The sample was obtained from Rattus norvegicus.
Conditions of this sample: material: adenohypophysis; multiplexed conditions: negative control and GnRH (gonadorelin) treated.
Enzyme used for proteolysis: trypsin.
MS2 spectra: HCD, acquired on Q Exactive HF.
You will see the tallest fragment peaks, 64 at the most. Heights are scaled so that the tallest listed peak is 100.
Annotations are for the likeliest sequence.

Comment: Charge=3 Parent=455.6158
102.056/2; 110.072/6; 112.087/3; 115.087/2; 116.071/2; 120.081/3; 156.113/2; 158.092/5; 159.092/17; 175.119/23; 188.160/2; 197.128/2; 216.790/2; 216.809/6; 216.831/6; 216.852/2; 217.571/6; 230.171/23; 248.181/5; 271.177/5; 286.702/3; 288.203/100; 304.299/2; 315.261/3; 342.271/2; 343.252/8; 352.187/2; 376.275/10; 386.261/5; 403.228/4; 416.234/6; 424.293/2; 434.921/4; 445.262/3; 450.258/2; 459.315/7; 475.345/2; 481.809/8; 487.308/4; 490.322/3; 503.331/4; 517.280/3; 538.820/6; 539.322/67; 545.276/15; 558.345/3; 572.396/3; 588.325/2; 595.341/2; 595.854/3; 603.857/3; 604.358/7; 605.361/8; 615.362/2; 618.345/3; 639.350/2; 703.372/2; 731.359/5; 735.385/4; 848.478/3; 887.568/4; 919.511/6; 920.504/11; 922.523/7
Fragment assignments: 175.12 -> y1 +R, 288.20 -> y2 +I, 403.23 -> y3 +D, 343.25 -> b1 +[+229.1629]-L, 490.32 -> b2 +F, 424.29 -> b3^2+ +K[+229.1629], 481.81 -> b4^2+ +D, 539.32 -> b5^2+ +D, 595.85 -> b6^2+ +I, 158.09 -> y1-NH3, 271.18 -> y2-NH3, 315.26 -> a1, 735.39 -> int(FK[+229.1629]DD), 112.09 -> Imm-R-NH3, 120.08 -> Imm-F, 230.17 -> intact tag
Candidate: [+229.1629]-LFK[+229.1629]DDIR
Assignment confidence: firm, 99%
Modified residues: a TMT 6/10/11-plex tag on the N-terminus and a TMT 6/10/11-plex tag on K3
Chemical formula: C57[13C]8H107N13[15N]2O16
Calculated mass: 1363.8229 Da
Error: +1.9 ppm
Explained intensity: 55%
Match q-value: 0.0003
Neutral mass: 1363.826 Da
Order not fixed by the main ion series: none